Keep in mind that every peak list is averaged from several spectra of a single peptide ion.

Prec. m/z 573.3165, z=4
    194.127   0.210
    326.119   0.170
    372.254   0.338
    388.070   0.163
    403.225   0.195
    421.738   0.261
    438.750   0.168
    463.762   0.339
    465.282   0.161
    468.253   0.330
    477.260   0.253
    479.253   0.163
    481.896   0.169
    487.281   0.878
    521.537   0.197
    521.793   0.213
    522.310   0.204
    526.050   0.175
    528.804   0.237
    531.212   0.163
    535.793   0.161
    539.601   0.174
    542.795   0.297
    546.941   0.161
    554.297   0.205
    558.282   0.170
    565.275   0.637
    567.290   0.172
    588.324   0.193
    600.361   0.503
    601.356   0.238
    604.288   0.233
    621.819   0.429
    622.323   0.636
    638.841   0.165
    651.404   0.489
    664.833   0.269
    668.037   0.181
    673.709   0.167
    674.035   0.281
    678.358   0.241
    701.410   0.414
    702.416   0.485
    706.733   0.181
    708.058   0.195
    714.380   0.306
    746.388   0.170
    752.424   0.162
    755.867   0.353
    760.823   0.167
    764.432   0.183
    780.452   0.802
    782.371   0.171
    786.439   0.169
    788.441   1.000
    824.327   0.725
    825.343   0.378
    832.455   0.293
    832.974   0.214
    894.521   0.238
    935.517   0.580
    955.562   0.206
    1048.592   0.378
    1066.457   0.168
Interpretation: GDVEILHVHEIIFSTIDKPK, probability 99%
Calculated monoisotopic mass: 2289.2369 Da
Matched intensity: 43%
Cleavages seen: 12 of 19
Fragment matches:
y3 372.254
y8 2+ 468.253
internal VHEI 479.253
y4 487.281
b10 2+ 565.275
y5 600.361
y5 isotope 601.356
b11 2+ 621.819
b11 2+ isotope 622.323
y17 3+ 673.709
y17 3+ isotope 674.035
b12 2+ 678.358
y6 701.410
y18 3+ 706.733
y12 2+ 714.380
b7-H2O 746.388
y7 788.441
y14 2+ 832.455
y8 935.517
y9 1048.592

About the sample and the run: Biological source: Zea mays. Fragmented by CID.